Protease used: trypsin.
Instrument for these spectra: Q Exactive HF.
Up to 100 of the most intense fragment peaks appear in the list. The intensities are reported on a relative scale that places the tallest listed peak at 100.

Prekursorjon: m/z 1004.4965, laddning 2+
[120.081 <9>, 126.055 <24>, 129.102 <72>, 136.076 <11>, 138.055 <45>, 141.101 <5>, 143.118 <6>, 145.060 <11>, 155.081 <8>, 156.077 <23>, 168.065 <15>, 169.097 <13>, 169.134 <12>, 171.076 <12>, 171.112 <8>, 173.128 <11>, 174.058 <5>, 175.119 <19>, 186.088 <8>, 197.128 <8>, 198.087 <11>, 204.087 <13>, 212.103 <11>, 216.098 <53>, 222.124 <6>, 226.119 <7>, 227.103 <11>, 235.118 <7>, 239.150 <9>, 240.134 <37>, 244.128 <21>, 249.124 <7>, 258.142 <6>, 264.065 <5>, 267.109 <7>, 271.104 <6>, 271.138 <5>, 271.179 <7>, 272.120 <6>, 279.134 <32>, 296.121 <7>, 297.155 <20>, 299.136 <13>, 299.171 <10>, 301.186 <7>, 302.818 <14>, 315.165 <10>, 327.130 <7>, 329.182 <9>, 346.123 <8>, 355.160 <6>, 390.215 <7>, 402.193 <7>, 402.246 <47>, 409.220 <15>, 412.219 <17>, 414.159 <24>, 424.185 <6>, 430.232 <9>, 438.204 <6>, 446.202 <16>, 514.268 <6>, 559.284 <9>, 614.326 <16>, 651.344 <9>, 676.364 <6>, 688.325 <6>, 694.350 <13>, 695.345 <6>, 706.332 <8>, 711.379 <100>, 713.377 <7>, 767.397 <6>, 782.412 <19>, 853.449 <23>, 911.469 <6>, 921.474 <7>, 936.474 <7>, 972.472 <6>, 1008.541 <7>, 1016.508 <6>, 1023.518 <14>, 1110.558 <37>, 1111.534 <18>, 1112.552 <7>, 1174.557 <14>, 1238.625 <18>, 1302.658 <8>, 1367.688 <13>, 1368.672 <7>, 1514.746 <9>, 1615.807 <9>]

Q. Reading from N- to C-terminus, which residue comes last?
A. Arginine [R].

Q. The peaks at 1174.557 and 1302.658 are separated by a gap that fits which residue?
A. Taking the difference yields 128.101, in agreement with lysine (K), residue mass 128.095.

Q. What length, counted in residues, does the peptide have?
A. 19 amino acid residues.

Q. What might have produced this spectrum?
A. SGALTFEKSSM(ox)AAPPDNLR
Match confidence: 99%

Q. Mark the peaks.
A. {"711.379": "y_6", "216.098": "b_3", "402.246": "y_3", "1110.558": "y_11-CH4SO", "240.134": "int AAP", "853.449": "y_8", "782.412": "y_7", "175.119": "y_1", "412.219": "b_5-H2O", "614.326": "y_5", "1023.518": "y_10-CH4SO", "1174.557": "y_11", "694.350": "y_6-NH3", "1367.688": "y_13-CH4SO", "198.087": "b_3-H2O", "145.060": "b_2", "120.081": "imm. F", "559.284": "b_6-H2O", "430.232": "b_5", "1615.807": "y_15-CH4SO", "329.182": "b_4", "706.332": "b_7", "1302.658": "y_12", "921.474": "b_9", "301.186": "a_4", "271.179": "y_2-NH3", "327.130": "int PDN", "688.325": "b_7-H2O", "424.185": "int PPDN"}

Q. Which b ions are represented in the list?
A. b2, b3, b4, b5, b7 and b9.